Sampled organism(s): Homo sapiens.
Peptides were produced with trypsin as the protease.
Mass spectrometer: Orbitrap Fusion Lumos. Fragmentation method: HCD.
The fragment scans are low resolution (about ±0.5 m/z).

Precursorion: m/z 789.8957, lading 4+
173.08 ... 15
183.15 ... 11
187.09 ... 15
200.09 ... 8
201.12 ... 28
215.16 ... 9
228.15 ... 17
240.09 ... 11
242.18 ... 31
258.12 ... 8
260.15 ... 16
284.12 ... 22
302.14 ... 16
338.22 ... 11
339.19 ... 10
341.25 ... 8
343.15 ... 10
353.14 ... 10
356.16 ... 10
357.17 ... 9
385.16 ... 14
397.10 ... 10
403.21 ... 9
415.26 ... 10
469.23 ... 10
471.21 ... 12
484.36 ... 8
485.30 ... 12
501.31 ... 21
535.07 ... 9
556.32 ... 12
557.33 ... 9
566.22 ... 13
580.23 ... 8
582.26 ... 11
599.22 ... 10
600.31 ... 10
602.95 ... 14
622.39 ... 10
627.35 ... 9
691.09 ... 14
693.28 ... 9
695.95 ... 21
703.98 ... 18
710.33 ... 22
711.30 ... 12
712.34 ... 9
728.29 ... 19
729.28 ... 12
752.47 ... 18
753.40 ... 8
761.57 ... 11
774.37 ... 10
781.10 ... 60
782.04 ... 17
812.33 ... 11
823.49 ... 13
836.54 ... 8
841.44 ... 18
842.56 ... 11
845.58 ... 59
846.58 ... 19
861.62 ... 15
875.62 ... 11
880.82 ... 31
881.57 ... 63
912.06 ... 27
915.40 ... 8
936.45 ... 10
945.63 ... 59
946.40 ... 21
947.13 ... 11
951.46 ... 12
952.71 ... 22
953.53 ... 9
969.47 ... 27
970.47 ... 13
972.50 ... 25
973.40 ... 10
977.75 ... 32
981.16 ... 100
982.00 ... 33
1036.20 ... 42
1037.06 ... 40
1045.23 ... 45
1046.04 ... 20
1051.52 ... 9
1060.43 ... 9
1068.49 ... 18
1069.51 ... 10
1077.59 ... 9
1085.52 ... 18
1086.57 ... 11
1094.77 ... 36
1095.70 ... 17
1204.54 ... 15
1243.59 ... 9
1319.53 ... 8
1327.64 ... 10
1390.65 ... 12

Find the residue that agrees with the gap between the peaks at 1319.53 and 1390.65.
Spacing 71.12 -> alanine (A), residue mass 71.04.

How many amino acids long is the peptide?
Length: 28 residues.

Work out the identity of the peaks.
{"260.15": "y2 +IK", "501.31": "y4 +QL", "1204.54": "y10", "602.95": "y10 2+", "1319.53": "y11 +D", "1390.65": "y12 +A", "781.10": "y14 2+ +GL", "845.58": "y15 2+ +E", "880.82": "y16 2+ +A", "945.63": "y17 2+ +E", "981.16": "y18 2+ +A", "1045.23": "y19 2+ +Q", "1094.77": "y20 2+ +V", "258.12": "b2 +EK", "728.29": "b6", "841.44": "b7 +L", "969.47": "b8 +Q", "485.30": "b8 2+", "1068.49": "b9 +V", "242.18": "y2-H2O", "1036.20": "y19-H2O 2+", "240.09": "b2-H2O", "469.23": "b4-H2O", "710.33": "b6-H2O", "823.49": "b7-H2O", "951.46": "b8-H2O", "1051.52": "b9-NH3", "711.30": "b6-H2O M+1", "729.28": "b6 M+1", "842.56": "b7 M+1", "970.47": "b8 M+1", "1069.51": "b9 M+1"}

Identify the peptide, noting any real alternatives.
1. EKNDLQLQVQAEAEGLADAEERCDQLIK | 99%

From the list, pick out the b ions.
b2, b6, b7, b8 and b9.

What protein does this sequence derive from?
Myosin-2 (MYH2, Q9UKX2), residues 889 to 916.

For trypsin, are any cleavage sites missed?
The count is 2, after K2 and R22.

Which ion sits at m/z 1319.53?
The m/z 1319.53 peak is y11, meaning the last 11 residues (DAEERCDQLIK), charge 1+.